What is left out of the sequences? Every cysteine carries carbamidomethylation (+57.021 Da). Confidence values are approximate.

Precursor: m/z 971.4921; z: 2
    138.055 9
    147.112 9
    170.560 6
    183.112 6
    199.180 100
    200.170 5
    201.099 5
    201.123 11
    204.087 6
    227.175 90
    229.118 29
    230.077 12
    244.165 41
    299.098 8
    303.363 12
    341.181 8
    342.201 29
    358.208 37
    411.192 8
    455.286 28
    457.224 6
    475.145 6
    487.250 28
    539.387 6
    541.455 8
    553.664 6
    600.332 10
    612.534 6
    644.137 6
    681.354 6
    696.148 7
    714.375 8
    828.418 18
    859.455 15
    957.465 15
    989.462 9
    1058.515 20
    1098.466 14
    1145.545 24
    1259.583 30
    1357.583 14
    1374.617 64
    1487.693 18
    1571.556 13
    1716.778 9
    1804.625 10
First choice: LIIDLDNSTENNLENPK
Conf.: 98%
PTMs: none; Formula: C82H136N22O32; Precursor mass error: +0.3 ppm; Backbone bonds with an ion: 14 of 16; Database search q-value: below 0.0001; Protein's organism: Schistosoma mansoni
Assignments: y1 (147.11); a2 (199.18); int. ID-CO (201.12); b2 (227.18); int. ID (229.12); int. DN (230.08); y2 (244.17); y3-NH3 (341.18); int. IID (342.20); y3 (358.21); b4 (455.29); y4 (487.25); y5 (600.33); y6 (714.38); y7 (828.42); y8 (957.47); y9 (1058.52); y10 (1145.55); y11 (1259.58); y12-NH3 (1357.58); y12 (1374.62); y13 (1487.69)

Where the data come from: The sample derives from Schistosoma mansoni. Experimental condition: material: esophageal fragment of adult worm; time: adult, 45 days after mouse infection. The proteins were cleaved with trypsin. The experiment used Q Exactive HF as its mass spectrometer.